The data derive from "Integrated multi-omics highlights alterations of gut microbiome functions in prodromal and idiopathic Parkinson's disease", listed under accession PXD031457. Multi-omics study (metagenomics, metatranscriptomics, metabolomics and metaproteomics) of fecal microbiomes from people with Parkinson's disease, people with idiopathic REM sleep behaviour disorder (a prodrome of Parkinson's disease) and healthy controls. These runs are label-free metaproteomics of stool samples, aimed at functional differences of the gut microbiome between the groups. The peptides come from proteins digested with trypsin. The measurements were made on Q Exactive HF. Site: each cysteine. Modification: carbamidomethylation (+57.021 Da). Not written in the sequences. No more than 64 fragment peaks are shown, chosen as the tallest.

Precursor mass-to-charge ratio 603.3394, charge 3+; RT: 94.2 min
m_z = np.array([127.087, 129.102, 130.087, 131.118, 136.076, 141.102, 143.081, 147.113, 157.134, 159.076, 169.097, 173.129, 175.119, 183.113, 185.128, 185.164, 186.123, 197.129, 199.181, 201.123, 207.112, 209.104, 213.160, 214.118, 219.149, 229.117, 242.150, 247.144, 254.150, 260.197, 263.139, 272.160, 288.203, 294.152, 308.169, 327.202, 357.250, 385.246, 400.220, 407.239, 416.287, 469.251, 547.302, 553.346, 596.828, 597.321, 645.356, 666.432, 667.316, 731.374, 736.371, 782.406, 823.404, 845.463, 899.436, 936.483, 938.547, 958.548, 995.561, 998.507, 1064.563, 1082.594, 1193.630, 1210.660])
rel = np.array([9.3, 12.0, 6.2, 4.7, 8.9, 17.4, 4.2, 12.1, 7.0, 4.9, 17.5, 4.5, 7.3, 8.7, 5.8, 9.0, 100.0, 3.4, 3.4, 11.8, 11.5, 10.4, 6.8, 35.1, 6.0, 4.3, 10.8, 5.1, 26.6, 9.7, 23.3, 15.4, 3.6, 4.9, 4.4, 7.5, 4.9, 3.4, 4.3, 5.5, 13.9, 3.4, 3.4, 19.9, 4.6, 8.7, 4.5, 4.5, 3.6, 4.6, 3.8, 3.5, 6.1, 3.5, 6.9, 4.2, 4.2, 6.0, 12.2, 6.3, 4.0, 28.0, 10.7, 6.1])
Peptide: NVLSALQSGGNTIHGVLK
Match probability: 0.65
Next best: NVISALQSGGNTIHGVLK, 0.35
The I/L forms fit the peaks equally well.
Precursor neutral mass: 1806.996 Da
Fragment assignments under the best match:
129.102	y1-H2O
130.087	y1-NH3
147.113	y1
157.134	internal-AL-CO
159.076	internal-SA
173.129	internal-LS-CO
183.113	internal-LS-H2O
185.128	internal-AL
185.164	internal-VL-CO
186.123	a2
201.123	internal-LS
213.160	internal-VL
214.118	b2
242.150	internal-LQ
254.150	internal-LSA-H2O
260.197	y2
272.160	internal-LSA
308.169	internal-IHG
327.202	b3
385.246	internal-LSAL
400.220	internal-SALQ
407.239	internal-IHGV
416.287	y4
553.346	y5
596.828	y12-H2O^2
597.321	y12-NH3^2
666.432	y6
938.547	y9
995.561	y10
1082.594	y11
1193.630	y12-NH3
1210.660	y12